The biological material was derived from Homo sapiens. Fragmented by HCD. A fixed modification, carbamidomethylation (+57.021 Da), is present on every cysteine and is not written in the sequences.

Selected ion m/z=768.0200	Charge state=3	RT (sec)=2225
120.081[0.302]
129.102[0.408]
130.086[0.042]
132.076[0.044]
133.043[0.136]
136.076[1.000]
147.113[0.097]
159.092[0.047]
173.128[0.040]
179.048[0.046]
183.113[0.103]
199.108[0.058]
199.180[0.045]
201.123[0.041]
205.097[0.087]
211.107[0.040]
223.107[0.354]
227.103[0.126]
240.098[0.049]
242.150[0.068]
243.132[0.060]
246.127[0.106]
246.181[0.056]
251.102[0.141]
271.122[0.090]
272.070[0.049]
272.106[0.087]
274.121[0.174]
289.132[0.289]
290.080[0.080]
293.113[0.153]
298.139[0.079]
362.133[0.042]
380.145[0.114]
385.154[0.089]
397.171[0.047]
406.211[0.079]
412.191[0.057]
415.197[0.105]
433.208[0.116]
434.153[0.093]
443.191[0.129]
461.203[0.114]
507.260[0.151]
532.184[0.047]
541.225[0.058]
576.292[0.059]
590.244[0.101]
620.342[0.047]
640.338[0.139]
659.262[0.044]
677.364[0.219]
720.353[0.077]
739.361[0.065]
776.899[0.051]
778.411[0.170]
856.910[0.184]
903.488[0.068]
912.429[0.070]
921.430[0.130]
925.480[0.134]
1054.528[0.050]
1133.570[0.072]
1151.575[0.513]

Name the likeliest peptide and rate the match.
(-17.03)-QVSYECLCKPEFTGLTCVK
Conf.: 0.99

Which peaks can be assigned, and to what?
147.113 is y1, 246.181 is y2, 406.211 is y3, 507.260 is y4, 620.342 is y5, 677.364 is y6, 778.411 is y7, 925.480 is y8, 1054.528 is y9, 1151.575 is y10, 576.292 is y10²⁺, 640.338 is y11²⁺, 720.353 is y12²⁺, 776.899 is y13²⁺, 856.910 is y14²⁺, 921.430 is y15²⁺, 211.107 is b2, 298.139 is b3, 461.203 is b4, 590.244 is b5, 129.102 is y1-H2O, 130.086 is y1-NH3, 1133.570 is y10-H2O, 912.429 is y15-H2O²⁺, 443.191 is b4-H2O, 183.113 is a2, 433.208 is a4, 199.108 is int(PE-CO), 223.107 is int(SY-CO), 227.103 is int(PE), 246.127 is int(CL-CO), 251.102 is int(SY), 272.070 is int(EC-H2O), 274.121 is int(CL), 289.132 is int(CK), 290.080 is int(EC), 293.113 is int(YE), 362.133 is int(SYE-H2O), 380.145 is int(SYE), 434.153 is int(CLC), 120.081 is imm F, 133.043 is imm C(cam), 136.076 is imm Y

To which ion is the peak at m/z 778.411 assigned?
The peak at m/z 778.411 belongs to y7, i.e. the last 7 residues (TGLTCVK), charge 1+.

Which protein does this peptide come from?
Protein delta homolog 1 (DLK1, P80370), residues 228 to 246.

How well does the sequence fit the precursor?
The expected m/z is 768.0233, making the error -4.2 ppm.

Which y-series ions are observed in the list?
y1, y2, y3, y4, y5, y6, y7, y8, y9, y10, y11, y12, y13, y14 and y15.